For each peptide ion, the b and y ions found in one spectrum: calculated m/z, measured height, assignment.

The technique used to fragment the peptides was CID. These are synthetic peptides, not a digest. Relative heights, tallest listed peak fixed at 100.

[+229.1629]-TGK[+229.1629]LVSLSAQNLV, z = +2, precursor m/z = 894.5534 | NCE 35
473.272 1 y4+
522.845 7 b6++
579.387 7 b7++
622.903 6 b8++
631.341 1 y6+
658.421 5 b9++
700.937 1 y11++
722.450 37 b10++
729.448 1 y12++
744.425 7 y7+
745.497 5 b3+
779.472 100 b11++
831.457 6 y8+
836.014 95 b12++
858.581 7 b4+
930.525 2 y9+
957.650 20 b5+
1044.682 7 b6+
1157.766 6 b7+
1244.798 4 b8+
1315.835 4 b9+
1443.894 3 b10+
1457.889 1 y12+

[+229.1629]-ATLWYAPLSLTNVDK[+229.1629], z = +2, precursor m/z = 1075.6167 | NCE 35
301.207 1 b1+
376.276 24 y1+
402.255 14 b2+
491.303 7 y2+
515.339 27 b3+
590.371 4 y3+
701.418 42 b4+
704.414 7 y4+
805.462 13 y5+
864.482 65 b5+
918.546 8 y6+
935.519 80 b6+
1005.578 14 y7+
1032.572 2 b7+
1118.662 4 y8+
1145.656 7 b8+
1215.715 100 y9+
1232.688 5 b9+
1286.752 47 y10+
1345.772 2 b10+
1446.819 3 b11+
1449.815 31 y11+
1560.862 2 b12+
1635.894 15 y12+
1659.931 3 b13+
1748.978 4 y13+
1774.958 15 b14+
1850.026 3 y14+

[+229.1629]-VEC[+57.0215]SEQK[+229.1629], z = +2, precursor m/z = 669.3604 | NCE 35
329.239 38 b1+
376.276 44 y1+
458.281 60 b2+
504.334 59 y2+
505.245 7 y6++
618.312 21 b3+
633.377 30 y3+
705.344 12 b4+
720.409 30 y4+
834.386 63 b5+
880.440 83 y5+
962.445 38 b6+
1009.482 100 y6+

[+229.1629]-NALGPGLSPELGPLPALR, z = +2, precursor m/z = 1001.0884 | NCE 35
344.213 28 b1+
415.250 47 b2+
456.293 14 y4+
483.293 3 y9++
528.334 59 b3+
585.356 48 b4+
666.430 7 y6+
682.409 2 b5+
708.914 2 y14++
723.451 23 y7+
737.425 1 y15++
739.430 16 b6+
836.535 40 y8+
852.514 32 b7+
939.546 36 b8+
965.578 2 y9+
1062.631 51 y10+
1149.663 51 y11+
1165.641 21 b10+
1262.747 10 y12+
1278.725 15 b11+
1319.768 9 y13+
1335.747 8 b12+
1416.821 70 y14+
1473.842 100 y15+
1545.884 16 b14+
1586.927 29 y16+
1657.964 13 y17+
1713.974 2 b16+
1827.058 7 b17+

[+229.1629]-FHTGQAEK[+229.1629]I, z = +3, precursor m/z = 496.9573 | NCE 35
257.652 4 b2++
308.176 11 b3++
336.687 18 b4++
345.223 11 y4++
377.239 14 b1+
400.716 100 b5++
409.253 7 y5++
436.235 43 b6++
488.287 21 y7++
489.360 54 y2+
500.756 7 b7++
514.298 50 b2+
615.345 11 b3+
618.402 61 y3+
672.367 21 b4+
689.440 68 y4+
800.425 7 b5+
817.498 7 y5+
874.520 7 y6+

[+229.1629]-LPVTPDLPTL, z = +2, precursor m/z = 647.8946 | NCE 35
233.150 3 y2+
330.202 60 y3+
343.254 4 b1+
443.286 2 y4+
539.375 8 b3+
640.423 32 b4+
655.366 9 y6+
756.414 7 y7+
852.503 3 b6+
952.535 3 y9+
965.587 100 b7+

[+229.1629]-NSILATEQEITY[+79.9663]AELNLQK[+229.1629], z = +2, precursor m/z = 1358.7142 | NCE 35
431.245 9 b2+
504.334 28 y2+
544.329 29 b3+
617.418 29 y3+
657.413 70 b4+
728.450 64 b5+
731.461 42 y4+
815.918 6 y11++
829.498 32 b6+
844.545 43 y5+
879.947 5 y12++
944.469 11 y13++
958.541 37 b7+
973.588 46 y6+
994.993 5 y14++
1030.511 2 y15++
1044.625 70 y7+
1086.599 77 b8+
1143.595 13 y17++
1187.111 10 y18++
1215.642 91 b9+
1287.655 58 y8+
1328.726 100 b10+
1388.702 49 y9+
1429.774 28 b11+
1501.786 48 y10+
1630.829 10 y11+
1672.803 11 b12+
1743.840 16 b13+
1758.888 5 y12+
1872.883 28 b14+
1887.930 6 y13+
1985.967 24 b15+
1988.978 29 y14+

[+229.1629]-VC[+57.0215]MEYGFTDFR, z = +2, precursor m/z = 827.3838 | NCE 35
322.187 56 y2+
329.239 5 b1+
489.269 5 b2+
620.310 5 b3+
685.330 1 y5+
742.352 5 y6+
749.352 22 b4+
905.415 16 y7+
912.416 12 b5+
969.437 10 b6+
1034.458 4 y8+
1116.506 9 b7+
1165.498 5 y9+
1217.553 5 b8+
1325.529 14 y10+
1332.580 100 b9+
1479.649 3 b10+

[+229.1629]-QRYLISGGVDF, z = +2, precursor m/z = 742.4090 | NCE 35
452.284 2 b5++
495.800 2 b6++
524.311 2 b7++
552.822 5 b8++
581.257 1 y6+
602.356 11 b9++
659.869 100 b10++
790.477 2 b4+
903.561 4 b5+
990.593 1 b6+
1104.636 2 b8+
1203.705 2 b9+